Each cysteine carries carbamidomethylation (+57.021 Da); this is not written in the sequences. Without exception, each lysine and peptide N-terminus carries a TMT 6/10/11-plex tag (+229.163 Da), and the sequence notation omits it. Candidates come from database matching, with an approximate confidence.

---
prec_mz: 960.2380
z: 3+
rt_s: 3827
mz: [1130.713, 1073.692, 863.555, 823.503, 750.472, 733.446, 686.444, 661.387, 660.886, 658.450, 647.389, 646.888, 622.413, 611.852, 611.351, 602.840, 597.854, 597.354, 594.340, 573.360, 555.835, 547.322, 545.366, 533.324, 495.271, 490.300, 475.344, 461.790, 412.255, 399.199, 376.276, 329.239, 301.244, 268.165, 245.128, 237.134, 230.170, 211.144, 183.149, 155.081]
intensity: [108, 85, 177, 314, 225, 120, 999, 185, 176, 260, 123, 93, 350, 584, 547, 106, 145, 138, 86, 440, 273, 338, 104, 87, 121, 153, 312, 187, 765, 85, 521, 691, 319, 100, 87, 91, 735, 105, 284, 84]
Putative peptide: VPFIHVGNQVVSELGPIIQFVK (prob. 0.99)
Calculated mass: 2877.6886 Da | Precursor mass error: +1.2 ppm | Intensity explained: 92% | Protein's organism: Rattus norvegicus | Precursor neutral mass: 2877.692 Da | Stretches of unproven order: P2-F3, V11-L14, P16-I17
Assignments: internal-GP (155.081), internal-PI-CO (183.149), internal-PI (211.144), intact tag (230.170), internal-HV (237.134), internal-PF (245.128), internal-LGP (268.165), a1+ (301.244), b1+ (329.239), y1+ (376.276), internal-VGNQ (399.199), b5++ (412.255), b6++ (461.790), y2+ (475.344), b7++ (490.300), internal-PFIH (495.271), a3+ (545.366), b8++ (547.322), b3+ (573.360), internal-PFIHV (594.340), b9-NH3++ (602.840), b9++ (611.351), b9++ iso1 (611.852), y3+ (622.413), a4+ (658.450), b10++ (660.886), b10++ iso1 (661.387), b4+ (686.444), y4-NH3+ (733.446), y4+ (750.472), b5+ (823.503), y5+ (863.555), y7+ (1073.692), y8+ (1130.713)

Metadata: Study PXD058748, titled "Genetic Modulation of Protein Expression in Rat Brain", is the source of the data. Species sampled: Rattus norvegicus. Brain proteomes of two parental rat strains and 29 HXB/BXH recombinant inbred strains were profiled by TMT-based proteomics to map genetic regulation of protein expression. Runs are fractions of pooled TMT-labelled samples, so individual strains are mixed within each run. Experimental condition: material: whole brain. The digest was prepared with trypsin. Fragmentation by HCD; spectra measured on Orbitrap Fusion.